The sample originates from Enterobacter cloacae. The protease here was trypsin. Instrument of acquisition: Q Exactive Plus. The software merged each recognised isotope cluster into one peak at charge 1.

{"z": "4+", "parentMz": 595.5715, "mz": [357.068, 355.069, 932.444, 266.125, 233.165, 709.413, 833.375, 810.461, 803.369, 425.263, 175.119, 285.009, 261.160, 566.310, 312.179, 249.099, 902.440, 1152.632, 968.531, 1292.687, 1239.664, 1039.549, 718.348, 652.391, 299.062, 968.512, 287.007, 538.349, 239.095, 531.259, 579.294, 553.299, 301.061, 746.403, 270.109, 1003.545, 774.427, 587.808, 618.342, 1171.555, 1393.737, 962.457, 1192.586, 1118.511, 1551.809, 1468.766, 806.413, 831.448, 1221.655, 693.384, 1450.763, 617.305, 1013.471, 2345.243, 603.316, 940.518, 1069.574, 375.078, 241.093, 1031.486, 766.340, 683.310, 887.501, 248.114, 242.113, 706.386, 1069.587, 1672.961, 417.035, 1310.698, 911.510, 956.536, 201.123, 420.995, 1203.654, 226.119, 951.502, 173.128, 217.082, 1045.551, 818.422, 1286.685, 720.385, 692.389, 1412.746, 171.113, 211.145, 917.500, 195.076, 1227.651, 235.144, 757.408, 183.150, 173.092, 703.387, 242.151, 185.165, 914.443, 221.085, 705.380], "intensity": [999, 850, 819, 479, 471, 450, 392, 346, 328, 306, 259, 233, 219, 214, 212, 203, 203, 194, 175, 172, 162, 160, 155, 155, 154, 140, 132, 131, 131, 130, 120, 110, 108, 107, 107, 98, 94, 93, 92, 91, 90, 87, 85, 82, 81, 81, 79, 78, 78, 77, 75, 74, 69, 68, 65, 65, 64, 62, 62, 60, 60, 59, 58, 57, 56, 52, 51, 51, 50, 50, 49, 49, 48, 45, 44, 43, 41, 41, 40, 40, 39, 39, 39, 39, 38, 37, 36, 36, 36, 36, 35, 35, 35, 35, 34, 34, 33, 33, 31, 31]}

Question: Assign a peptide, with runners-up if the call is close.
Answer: HQPLLQNHALSATGTTGNLIHR
Match confidence: near certain

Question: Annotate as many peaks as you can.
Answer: b2 (266.125) | y6 (709.413) | y7 (810.461) | y3 (425.263) | y1 (175.119) | y4-NH3++ (261.160) | y2 (312.179) | b2-NH3 (249.099) | b10 (1152.632) | y9 (968.531) | b12-H2O (1292.687) | b11 (1239.664) | b9 (1039.549) | y5 (652.391) | b8 (968.512) | y4 (538.349) | b13-H2O (1393.737) | b15-H2O (1551.809) | b14 (1468.766) | b7 (831.448) | b11-H2O (1221.655) | b14-H2O (1450.763) | a8 (940.518) | y10 (1069.574) | b2-H2O (248.114) | b13++ (706.386) | b12 (1310.698) | y8 (911.510) | y9-NH3 (951.502) | y6-NH3 (692.389) | y12 (1227.651) | internal-PLLQNH (703.387) | y20+++ (705.380)